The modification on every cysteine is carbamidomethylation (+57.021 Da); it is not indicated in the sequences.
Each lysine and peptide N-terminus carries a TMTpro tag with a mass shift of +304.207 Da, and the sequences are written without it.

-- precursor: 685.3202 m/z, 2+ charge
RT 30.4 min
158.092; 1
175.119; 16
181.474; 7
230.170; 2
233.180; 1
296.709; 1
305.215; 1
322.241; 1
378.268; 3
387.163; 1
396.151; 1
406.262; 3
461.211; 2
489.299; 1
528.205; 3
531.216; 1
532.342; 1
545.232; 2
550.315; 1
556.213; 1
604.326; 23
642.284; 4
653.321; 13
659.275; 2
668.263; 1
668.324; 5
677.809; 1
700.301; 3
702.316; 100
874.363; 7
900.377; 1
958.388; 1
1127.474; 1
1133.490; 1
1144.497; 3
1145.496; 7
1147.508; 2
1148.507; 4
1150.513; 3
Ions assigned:
* 158.092 = y1-NH3
* 175.119 = y1
* 305.215 = cleaved tag
* 378.268 = a1
* 387.163 = y3-NH3
* 406.262 = b1
* 461.211 = y4
* 489.299 = b2-CH4SO
* 528.205 = internal-PGSGND
* 531.216 = y5-NH3
* 604.326 = b3-CH4SO
* 653.321 = p-CH4SO²⁺
* 668.324 = b3
* 702.316 = y7
* 900.377 = y9-CH4SO
Suggested sequence: TM[+15.9949]DPGSGNDR
Certainty: 0.60
Lower-ranked matches: none
Measured neutral mass: 1368.626 Da

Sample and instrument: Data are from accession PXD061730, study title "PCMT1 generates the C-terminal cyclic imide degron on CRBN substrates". The study covers Homo sapiens and Mus musculus. The sample: run type: fraction series; material: hippocampus; tmt channels: wild type and Crbn knockout mice (4 each); fraction: 7. Enzyme used for proteolysis: trypsin. Tandem mass spectra were obtained on Orbitrap Eclipse by means of HCD fragmentation.